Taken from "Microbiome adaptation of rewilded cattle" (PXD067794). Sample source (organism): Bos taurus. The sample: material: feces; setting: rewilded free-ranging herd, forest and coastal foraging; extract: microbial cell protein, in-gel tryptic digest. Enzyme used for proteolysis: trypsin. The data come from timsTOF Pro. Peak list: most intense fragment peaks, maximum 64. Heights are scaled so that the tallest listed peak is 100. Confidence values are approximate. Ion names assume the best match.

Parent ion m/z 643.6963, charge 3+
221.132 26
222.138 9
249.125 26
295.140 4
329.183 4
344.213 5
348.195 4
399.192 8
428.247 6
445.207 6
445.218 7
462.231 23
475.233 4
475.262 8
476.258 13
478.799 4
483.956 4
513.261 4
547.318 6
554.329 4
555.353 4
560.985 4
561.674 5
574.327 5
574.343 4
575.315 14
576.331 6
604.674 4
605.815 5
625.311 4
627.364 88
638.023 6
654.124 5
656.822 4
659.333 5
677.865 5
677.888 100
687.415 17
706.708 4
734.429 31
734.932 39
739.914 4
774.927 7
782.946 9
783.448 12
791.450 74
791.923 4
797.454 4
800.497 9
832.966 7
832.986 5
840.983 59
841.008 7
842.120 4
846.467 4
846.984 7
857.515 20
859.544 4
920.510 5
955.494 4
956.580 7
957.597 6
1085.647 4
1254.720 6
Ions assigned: 475.262 y4; 574.327 y5; 687.415 y6; 344.213 y6^2+; 800.497 y7; 857.515 y8; 956.580 y9; 478.799 y9^2+; 1085.647 y10; 627.364 y12^2+; 677.888 y13^2+; 734.429 y14^2+; 791.450 y15^2+; 840.983 y16^2+; 249.125 b2; 348.195 b3; 462.231 b4; 575.315 b5; 782.946 y15-NH3^2+; 445.207 b4-NH3; 659.333 b6-NH3; 955.494 b9-H2O; 221.132 a2; 638.023 precursor-NH3^3+; 329.183 internal-NIT; 428.247 internal-VNIT; 734.932 y14^2+ isotope; 783.448 y15-NH3^2+ isotope
First choice: TFVNITPAEVGILVGKDR (prob. 0.99)
Chemical formula: C87H145N23O26; Monoisotopic mass: 1928.0731 Da; Precursor mass error: -3.1 ppm; Precursor neutral mass: 1928.067 Da; Order not fixed by the main ion series: T1-F2, P7-A8, G15-R18